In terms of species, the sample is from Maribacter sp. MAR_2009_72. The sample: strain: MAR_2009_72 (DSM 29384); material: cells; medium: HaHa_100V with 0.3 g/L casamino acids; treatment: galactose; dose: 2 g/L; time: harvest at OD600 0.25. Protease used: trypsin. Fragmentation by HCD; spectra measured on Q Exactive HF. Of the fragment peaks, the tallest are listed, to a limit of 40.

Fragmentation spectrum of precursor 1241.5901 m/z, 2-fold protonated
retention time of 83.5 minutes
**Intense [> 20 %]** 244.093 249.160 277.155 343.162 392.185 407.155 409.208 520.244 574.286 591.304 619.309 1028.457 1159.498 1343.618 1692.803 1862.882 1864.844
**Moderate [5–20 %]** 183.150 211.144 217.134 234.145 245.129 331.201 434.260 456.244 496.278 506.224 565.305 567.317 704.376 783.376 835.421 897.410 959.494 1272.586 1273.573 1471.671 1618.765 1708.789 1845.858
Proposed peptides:
#1 LYDQVPFFQALMMNSMMSLSK isolated at M+1 (confidence 90%)
PTMs: none | Share of listed intensity explained: 69% | Backbone bonds with an ion: 15 of 20 | Precursor neutral mass: 2481.166 Da (M+1 peak) | Stretches of unproven order: L1-Y2, P6-F7, S15-M16, S18-L19, S20-K21
Ions assigned:
217.134,int. PF-CO
234.145,y2
244.093,int. DQ
245.129,int. PF
249.160,a2
277.155,b2
343.162,int. DQV
392.185,b3
407.155,int. YDQ
434.260,y4
506.224,int. YDQV
520.244,b4
565.305,y5
619.309,b5
704.376,int. PFFQAL
783.376,y7
897.410,y8
1028.457,y9
1159.498,y10
1272.586,y11
1343.618,y12
1471.671,y13
1618.765,y14
1845.858,y16-NH3
1862.882,y16